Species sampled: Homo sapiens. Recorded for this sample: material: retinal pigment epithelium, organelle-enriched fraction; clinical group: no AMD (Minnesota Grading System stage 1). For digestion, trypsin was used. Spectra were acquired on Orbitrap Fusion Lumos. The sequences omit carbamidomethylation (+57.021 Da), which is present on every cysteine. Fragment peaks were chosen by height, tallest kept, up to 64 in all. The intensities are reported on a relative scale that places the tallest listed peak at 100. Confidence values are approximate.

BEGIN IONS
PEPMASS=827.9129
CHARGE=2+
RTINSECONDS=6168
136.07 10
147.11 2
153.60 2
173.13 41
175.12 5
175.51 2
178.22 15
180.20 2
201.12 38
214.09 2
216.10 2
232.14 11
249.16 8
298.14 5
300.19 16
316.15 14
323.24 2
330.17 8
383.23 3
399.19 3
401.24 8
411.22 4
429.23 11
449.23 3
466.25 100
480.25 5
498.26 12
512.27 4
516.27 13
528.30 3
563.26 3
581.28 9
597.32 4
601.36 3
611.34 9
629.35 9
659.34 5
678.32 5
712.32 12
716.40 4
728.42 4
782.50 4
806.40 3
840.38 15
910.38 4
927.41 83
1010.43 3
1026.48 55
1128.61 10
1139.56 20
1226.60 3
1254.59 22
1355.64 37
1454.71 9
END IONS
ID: SIVTDLVSQMDPHGR (0.99)
Chemical formula: C69H115N21O24S
Cleavages seen: 12 of 14
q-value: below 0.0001
Protein: Dynamin-like GTPase OPA1, mitochondrial (OPA1, O60313)
Position in protein: 446-460
Taxon: Homo sapiens
Order taken from the database: S1-I2, P12-H13
Peaks accounted for: 175.12 [y1]; 232.14 [y2]; 466.25 [y4]; 581.28 [y5]; 712.32 [y6]; 840.38 [y7]; 927.41 [y8]; 1026.48 [y9]; 1139.56 [y10]; 1254.59 [y11]; 1355.64 [y12]; 678.32 [y12(2+)]; 1454.71 [y13]; 201.12 [b2]; 300.19 [b3]; 401.24 [b4]; 516.27 [b5]; 629.35 [b6]; 728.42 [b7]; 449.23 [y4-NH3]; 563.26 [y5-H2O]; 910.38 [y8-NH3]; 383.23 [b4-H2O]; 498.26 [b5-H2O]; 611.34 [b6-H2O]; 173.13 [a2]; 601.36 [a6]; 216.10 [SQ internal]; 298.14 [VTD-H2O internal]; 316.15 [VTD internal]; 330.17 [TDL internal]; 429.23 [IVTD internal]